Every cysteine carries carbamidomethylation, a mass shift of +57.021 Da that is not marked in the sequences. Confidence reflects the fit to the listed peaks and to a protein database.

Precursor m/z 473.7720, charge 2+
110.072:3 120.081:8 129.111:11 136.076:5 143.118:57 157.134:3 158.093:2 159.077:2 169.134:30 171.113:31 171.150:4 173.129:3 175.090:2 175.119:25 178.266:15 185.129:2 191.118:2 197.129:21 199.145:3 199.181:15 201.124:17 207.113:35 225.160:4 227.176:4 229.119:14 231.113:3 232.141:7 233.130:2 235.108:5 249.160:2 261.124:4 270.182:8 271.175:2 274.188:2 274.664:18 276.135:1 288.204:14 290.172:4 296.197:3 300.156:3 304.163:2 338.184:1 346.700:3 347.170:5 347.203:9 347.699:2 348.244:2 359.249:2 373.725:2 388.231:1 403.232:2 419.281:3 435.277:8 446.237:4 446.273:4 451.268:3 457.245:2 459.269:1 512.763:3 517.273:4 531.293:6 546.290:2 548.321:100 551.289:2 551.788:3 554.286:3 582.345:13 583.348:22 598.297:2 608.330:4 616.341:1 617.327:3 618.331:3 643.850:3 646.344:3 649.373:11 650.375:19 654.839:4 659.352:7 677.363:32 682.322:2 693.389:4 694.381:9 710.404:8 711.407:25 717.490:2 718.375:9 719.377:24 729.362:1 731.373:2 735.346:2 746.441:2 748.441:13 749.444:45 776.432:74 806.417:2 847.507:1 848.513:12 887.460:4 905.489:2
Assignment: AVVEPYIR
Reliability: 99%
Mods: none
Chemical formula: C44H71N11O12
Calculated mass: 945.5284 Da
Mass error: +1.1 ppm
Bonds covered: 6 of 7
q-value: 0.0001
Source protein: Methionine adenosyltransferase (metK, Q2KD94)
Organism: Rhizobium etli
Measured neutral mass: 945.529 Da
Order not shown by the fragments: A1-V2
Fragment matches: 136.076 is immonium Y; 143.118 is a2; 158.093 is y1-NH3; 171.113 is b2; 171.150 is VV-CO internal; 175.119 is y1; 199.145 is VV internal; 201.124 is VE-CO internal; 229.119 is VE internal; 233.130 is PY-CO internal; 261.124 is PY internal; 270.182 is b3; 271.175 is y2-NH3; 274.664 is y4++; 288.204 is y2; 451.268 is y3; 531.293 is y4-NH3; 548.321 is y4; 677.363 is y5; 776.432 is y6

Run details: The sample originates from Rhizobium etli CFN 42. The sample: strain: CFN42; material: free-living cells; setting: free-living culture; time: 6 h growth; medium: minimal medium with ammonium chloride and succinate. Protease used: trypsin. Mass spectrometer LTQ, fragmentation HCD.